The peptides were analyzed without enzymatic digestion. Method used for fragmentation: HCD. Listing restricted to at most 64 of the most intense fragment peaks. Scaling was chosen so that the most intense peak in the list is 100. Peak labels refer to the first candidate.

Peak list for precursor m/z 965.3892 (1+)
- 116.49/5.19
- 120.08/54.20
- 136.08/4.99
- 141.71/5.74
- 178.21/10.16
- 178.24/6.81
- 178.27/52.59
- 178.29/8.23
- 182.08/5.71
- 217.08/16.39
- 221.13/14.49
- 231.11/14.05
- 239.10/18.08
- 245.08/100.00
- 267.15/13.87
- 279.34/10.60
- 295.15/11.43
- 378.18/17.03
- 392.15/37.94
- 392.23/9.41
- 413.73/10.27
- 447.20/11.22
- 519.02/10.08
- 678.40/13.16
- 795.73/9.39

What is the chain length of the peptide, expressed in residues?
It has 8 residues.

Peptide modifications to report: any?
No, none to report.

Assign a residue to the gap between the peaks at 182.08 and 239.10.
That is a gap of 57.02, so it matches glycine (G) (residue mass 57.02).

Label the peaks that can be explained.
- y1 +Y, 182.08
- y2 +G, 239.10
- b2 +DE, 245.08
- b3 +F, 392.15
- a2, 217.08
- int FF-28, 267.15
- int FF, 295.15
- immonium F, 120.08
- immonium Y, 136.08

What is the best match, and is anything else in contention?
DEFFTSGY (near certain, 98%)

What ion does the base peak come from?
At m/z 245.08: b2, corresponding to the first 2 residues (DE), charge 1+.

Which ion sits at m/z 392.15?
At m/z 392.15: b3, corresponding to the first 3 residues (DEF), charge 1+.